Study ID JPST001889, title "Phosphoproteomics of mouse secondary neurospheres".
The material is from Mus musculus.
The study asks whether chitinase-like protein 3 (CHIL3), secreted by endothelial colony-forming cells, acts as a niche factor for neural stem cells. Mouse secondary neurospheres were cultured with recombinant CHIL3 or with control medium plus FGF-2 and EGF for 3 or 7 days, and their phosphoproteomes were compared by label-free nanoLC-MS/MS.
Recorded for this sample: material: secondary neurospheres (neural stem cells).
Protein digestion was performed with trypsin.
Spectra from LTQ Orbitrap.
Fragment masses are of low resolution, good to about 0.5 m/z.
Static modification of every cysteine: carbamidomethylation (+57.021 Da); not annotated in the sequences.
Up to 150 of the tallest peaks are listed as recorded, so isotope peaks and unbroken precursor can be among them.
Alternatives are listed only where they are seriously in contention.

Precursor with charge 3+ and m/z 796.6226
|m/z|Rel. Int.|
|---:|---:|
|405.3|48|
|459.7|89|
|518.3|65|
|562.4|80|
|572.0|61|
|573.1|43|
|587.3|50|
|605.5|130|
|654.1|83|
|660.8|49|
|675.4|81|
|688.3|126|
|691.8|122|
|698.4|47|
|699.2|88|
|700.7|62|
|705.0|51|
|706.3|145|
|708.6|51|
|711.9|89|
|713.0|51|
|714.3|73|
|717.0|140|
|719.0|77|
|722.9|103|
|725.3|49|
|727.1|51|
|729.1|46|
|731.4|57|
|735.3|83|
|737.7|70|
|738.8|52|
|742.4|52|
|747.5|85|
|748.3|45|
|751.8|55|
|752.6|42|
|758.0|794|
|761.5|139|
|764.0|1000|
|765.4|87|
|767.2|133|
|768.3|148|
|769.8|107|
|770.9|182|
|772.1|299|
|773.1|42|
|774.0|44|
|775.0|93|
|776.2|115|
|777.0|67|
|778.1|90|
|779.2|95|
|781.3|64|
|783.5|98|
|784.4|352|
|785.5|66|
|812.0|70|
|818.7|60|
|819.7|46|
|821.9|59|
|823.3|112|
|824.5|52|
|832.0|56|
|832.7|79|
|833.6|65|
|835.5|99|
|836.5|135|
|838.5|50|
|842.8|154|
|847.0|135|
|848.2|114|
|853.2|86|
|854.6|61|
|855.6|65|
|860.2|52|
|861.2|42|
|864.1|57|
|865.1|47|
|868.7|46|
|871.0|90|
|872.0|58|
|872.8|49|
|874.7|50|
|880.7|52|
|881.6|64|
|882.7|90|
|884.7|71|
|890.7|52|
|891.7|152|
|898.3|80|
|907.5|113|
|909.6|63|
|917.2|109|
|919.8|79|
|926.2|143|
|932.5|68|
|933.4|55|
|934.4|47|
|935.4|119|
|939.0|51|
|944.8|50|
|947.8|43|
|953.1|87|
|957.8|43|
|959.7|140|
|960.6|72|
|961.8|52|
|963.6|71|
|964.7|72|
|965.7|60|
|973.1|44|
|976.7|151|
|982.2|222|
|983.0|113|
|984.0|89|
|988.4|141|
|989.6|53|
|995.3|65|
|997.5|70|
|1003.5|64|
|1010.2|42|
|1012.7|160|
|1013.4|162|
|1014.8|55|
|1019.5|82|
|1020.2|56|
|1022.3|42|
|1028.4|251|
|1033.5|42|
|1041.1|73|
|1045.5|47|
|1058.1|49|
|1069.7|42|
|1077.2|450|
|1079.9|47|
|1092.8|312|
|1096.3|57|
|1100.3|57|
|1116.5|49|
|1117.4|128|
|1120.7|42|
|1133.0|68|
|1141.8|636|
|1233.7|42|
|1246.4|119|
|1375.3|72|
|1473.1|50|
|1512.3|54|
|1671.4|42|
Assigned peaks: 717.0 (y6+) | 675.4 (b5+) | 917.2 (b7+ +QN) | 988.4 (b8+ +A) | 1117.4 (b9+ +E) | 1246.4 (b10+ +E) | 688.3 (b11++ +E) | 772.1 (b12++ +S[+79.9663]) | 836.5 (b13++ +E) | 1012.7 (b16++ +S[+79.9663]EG) | 1077.2 (b17++ +E) | 1141.8 (b18++ +E) | 784.4 (y13-H2O++) | 722.9 (b12-H3PO4++) | 871.0 (b14-H3PO4++) | 935.4 (b15-H3PO4++) | 1028.4 (b17-H3PO4++) | 1092.8 (b18-H3PO4++) | 764.0 (precursor-H3PO4+++) | 989.6 (b8+ M+1)
Peptide: FVEWLQNAEEES[+79.9663]ES[+79.9663]EGEES (confidence 90%)
Modifications: phosphorylation on S12 and phosphorylation on S14
Molecular formula: C94H136N22O47P2
Calculated monoisotopic mass: 2386.8403 Da
Mass error: +2.4 ppm
Share of listed intensity explained: 32%
Bond coverage: 11 of 18
Protein match: eIF5-mimic protein 1 (Bzw2, Q91VK1)
Location: 401-419
Taxon: Mus musculus
Observed mass: 2386.846 Da